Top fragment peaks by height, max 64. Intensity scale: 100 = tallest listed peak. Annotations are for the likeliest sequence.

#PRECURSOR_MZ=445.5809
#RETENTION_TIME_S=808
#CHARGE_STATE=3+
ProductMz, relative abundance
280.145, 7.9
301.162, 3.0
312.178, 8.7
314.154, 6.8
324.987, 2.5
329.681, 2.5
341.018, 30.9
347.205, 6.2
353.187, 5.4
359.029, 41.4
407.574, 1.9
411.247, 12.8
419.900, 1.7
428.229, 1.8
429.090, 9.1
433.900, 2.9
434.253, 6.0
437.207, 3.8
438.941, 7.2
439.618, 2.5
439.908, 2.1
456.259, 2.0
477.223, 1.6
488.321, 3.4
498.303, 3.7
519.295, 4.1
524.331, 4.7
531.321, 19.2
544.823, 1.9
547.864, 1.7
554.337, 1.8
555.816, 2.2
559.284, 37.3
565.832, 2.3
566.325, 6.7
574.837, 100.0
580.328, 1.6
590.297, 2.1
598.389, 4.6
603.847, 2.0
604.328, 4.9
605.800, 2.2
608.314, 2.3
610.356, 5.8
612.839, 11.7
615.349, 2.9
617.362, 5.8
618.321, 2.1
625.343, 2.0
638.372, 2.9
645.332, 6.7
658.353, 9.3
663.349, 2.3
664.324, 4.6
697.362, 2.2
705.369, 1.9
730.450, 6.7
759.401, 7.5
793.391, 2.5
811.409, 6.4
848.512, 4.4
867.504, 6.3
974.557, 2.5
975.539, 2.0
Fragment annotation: y2 at 312.178, y3 at 411.247, y4 at 524.331, y5 at 638.372, y7 at 848.512, y9^2 at 531.321, y10^2 at 574.837, y11^2 at 610.356, b7 at 697.362, b8 at 811.409, y10-H2O^2 at 565.832, y10-NH3^2 at 566.325, b8-H2O at 793.391, precursor-NH3^3 at 439.908, int. SGR at 301.162
Top candidate: DASGRPLNIVHR - very strong
Mods: none
Formula: C56H95N21O17
Precursor error: -0.5 ppm
Bond coverage: 8 of 11
Precursor neutral mass: 1333.721 Da
Residues whose order the peaks leave open: G4-R5, P6-L7, H11-R12
Likely co-fragmented peptide: MTVPDTAR, charge 2, m/z 445.72; its peaks: y3 at 347.205, y5 at 559.284, y6 at 658.353, y7 at 759.401

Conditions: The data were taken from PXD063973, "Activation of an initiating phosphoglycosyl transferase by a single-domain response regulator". Organism: Myxococcus xanthus DK 1622. Cleavage enzyme: trypsin. Acquired on Orbitrap Exploris 480 with HCD.